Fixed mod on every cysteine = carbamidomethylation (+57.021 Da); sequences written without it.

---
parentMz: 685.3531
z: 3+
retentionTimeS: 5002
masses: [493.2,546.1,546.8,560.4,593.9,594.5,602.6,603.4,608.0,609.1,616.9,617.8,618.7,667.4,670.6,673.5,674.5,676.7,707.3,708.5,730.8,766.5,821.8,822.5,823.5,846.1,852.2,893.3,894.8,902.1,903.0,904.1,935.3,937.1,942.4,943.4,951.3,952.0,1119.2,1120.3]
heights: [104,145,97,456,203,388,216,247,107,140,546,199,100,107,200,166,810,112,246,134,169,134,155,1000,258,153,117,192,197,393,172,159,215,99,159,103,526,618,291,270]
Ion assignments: y4 (493.2); y5 (594.5); y6 (707.3); y7 (822.5); y8 (935.3); y11++ (670.6); b9 (1119.2); b9++ (560.4); b10++ (616.9); b11++ (674.5); b12++ (730.8); b15++ (902.1); b16++ (951.3); b16-H2O++ (942.4); y7 isotope (823.5)
Proposed sequence: IPHFGYCDEIDLTQLVK(+6.02), 99%
Modifications: a heavy SILAC label on K17 | Monoisotopic mass: 2053.0286 Da | Precursor mass error: +4.3 ppm | Intensity explained: 57% | Protein: Lipoamide acyltransferase component of branched-chain alpha-keto acid dehydrogenase complex, mitochondrial (Dbt, P53395)

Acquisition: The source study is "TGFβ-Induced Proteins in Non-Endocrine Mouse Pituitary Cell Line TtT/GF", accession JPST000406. The sample material stems from Mus musculus. Recorded for this sample: strain: TtT/GF; material: cultured cells; silac mix: vehicle (light) and SB431542 TGFβ receptor I inhibitor (heavy); fraction: fraction 4. Proteolysis: trypsin. Instrument | LTQ Orbitrap. Fragment m/z values are accurate only to about 0.5.